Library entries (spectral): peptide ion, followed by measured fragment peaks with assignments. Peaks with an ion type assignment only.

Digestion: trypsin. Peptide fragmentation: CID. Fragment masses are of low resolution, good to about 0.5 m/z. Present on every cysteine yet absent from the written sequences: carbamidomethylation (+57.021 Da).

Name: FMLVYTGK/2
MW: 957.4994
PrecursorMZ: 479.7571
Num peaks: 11
251.20 27 a2
279.15 22 b2
305.35 2 y3
392.30 8 b3
393.35 1 b3+i
491.34 2 b4
567.39 25 y5
568.38 7 y5+i
680.49 100 y6
681.47 24 y6+i
811.48 4 y7
Probability: 0.99

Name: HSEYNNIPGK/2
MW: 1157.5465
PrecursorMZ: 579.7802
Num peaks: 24
186.19 3 y2-18
204.10 9 y2
225.18 11 b2
283.21 7 y3-18
301.22 100 y3
414.37 4 y4
489.16 3 a4
631.28 4 b5
642.41 4 y6
727.31 7 b6-18
745.34 14 b6
746.32 6 b6+i
805.45 12 y7
806.40 4 y7+i
830.40 17 a7
840.37 62 b7-18
841.34 36 b7-18+i
858.35 100 b7
859.39 31 b7+i
934.36 20 y8
935.50 11 y8+i
1012.46 4 b9
1021.46 26 y9
1022.45 13 y9+i
Probability: 0.99

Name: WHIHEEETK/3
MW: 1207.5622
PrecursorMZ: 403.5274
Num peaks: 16
129.07 10 y1-18
147.09 6 y1
159.11 16 imm W
230.21 9 y2-18
248.22 43 y2
324.23 30 b2
416.99 16 b6(2+)
443.39 56 y7(2+)
481.40 78 b7(2+)
506.25 18 y4
507.17 7 y4+i
511.96 100 y8(2+)
574.33 9 b4
635.33 24 y5
636.36 8 y5+i
772.39 10 y6
Probability: 0.99

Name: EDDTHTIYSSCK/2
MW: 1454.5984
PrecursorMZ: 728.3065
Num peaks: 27
307.24 9 y2
394.26 14 y3
443.19 7 b4-18
481.29 35 y4
482.25 6 y4+i
489.39 34 y8-18(2+)
498.34 23 y8(2+)
539.86 40 y9-18(2+)
548.92 28 y9(2+)
570.23 11 a5
580.25 31 b5-18
597.48 29 y10-18(2+)
644.31 100 y5
645.36 29 y5+i
757.39 46 y6
758.36 15 y6+i
794.40 36 b7-18
812.40 11 b7
858.47 89 y7
859.48 32 y7+i
957.50 19 b8-18
958.41 10 b8-18+i
975.42 12 b8
977.53 9 y8-18
995.47 28 y8
996.57 9 y8+i
1096.52 9 y9
Probability: 0.99